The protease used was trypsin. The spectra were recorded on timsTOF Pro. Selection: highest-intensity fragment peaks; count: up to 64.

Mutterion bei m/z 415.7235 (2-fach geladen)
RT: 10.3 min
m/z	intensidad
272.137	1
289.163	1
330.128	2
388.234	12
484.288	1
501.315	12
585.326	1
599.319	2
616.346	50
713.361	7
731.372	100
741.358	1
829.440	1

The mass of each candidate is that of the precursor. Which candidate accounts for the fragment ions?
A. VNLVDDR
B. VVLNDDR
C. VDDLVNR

C.

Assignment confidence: near certain, 99%
Ion assignments: 289.163 is y2+, 388.234 is y3+, 501.315 is y4+, 616.346 is y5+, 731.372 is y6+, 330.128 is b3+, 272.137 is y2-NH3+, 484.288 is y4-NH3+, 599.319 is y5-NH3+, 713.361 is y6-H2O+